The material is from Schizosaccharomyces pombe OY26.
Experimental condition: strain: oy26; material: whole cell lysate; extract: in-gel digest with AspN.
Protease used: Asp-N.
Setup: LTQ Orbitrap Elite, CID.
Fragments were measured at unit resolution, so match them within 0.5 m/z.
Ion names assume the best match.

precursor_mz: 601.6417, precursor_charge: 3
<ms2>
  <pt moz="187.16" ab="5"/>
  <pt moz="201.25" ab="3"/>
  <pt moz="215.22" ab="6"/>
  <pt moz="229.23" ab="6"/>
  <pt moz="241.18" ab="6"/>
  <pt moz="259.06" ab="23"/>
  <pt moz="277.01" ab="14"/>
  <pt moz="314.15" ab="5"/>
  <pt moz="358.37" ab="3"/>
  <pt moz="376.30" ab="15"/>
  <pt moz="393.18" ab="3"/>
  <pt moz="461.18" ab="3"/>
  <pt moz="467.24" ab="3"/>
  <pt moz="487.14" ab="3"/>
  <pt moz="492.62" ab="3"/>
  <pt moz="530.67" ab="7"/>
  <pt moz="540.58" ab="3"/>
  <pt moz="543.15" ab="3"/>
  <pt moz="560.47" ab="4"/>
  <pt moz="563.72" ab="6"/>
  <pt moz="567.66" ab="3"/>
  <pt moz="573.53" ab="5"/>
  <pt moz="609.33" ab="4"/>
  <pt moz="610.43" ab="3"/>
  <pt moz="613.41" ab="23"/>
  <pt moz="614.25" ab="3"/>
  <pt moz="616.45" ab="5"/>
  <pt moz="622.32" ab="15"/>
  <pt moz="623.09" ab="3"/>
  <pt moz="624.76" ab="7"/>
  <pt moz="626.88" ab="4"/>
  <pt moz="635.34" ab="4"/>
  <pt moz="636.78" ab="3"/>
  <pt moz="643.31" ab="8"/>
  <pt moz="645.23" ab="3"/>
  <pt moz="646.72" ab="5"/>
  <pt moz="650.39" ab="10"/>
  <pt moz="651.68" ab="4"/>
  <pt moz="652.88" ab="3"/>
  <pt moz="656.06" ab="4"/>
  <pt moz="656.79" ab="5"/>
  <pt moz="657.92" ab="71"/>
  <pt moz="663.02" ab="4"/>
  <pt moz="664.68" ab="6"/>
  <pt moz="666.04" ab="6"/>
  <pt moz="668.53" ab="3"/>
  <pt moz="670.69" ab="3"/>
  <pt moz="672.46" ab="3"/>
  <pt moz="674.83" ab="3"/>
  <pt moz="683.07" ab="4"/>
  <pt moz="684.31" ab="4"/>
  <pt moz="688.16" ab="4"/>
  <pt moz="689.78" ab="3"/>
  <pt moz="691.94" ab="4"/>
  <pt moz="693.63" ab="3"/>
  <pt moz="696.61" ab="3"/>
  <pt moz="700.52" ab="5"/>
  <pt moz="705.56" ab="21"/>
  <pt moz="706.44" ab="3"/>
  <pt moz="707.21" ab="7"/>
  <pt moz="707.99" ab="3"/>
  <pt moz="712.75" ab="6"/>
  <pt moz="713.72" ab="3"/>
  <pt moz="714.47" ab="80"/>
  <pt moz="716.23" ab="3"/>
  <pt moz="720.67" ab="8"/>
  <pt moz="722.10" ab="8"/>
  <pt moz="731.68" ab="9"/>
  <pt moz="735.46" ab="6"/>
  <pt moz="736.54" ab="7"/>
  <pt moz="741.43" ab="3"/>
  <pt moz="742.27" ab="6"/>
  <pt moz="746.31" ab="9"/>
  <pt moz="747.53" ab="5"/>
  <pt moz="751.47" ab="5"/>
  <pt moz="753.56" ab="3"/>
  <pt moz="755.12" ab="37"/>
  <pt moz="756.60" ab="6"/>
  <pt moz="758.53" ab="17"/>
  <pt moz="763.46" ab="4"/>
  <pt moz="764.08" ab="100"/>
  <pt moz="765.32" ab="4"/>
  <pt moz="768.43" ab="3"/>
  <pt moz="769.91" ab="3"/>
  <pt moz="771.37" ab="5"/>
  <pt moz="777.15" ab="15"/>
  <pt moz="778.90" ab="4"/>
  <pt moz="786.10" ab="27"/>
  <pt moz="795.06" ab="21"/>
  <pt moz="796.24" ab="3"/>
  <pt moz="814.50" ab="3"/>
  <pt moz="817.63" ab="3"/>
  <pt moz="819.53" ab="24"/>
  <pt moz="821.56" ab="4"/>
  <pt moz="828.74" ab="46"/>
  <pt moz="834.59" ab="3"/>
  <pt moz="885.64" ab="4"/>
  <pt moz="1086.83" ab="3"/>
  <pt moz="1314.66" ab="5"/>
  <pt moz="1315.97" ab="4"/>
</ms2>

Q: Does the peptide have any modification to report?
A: None to report.

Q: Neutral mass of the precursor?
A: With 1.00728 as the proton mass, (m/z − 1.00728) × 3 = 1801.903 Da.

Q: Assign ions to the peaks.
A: y2 (277.01), y3 (376.30), y14++ (795.06), b2 (215.22), b3 (314.15), b7 (771.37), b11++ (622.32), b12 (1314.66), b12++ (657.92), b13++ (714.47), b14++ (764.08), b15++ (828.74), y2-H2O (259.06), y14-H2O++ (786.10), b11-H2O++ (613.41), b13-H2O++ (705.56), b14-H2O++ (755.12), b15-H2O++ (819.53), a2 (187.16)

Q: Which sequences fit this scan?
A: DVVNTIENTTRALVEE [very strong, 99%]

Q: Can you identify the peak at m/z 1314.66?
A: That's b12 at m/z 1314.66, in other words the first 12 residues (DVVNTIENTTRA), charge 1+.

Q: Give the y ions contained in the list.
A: y2, y3 and y14.

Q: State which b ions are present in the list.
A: b2, b3, b7, b11, b12, b13, b14 and b15.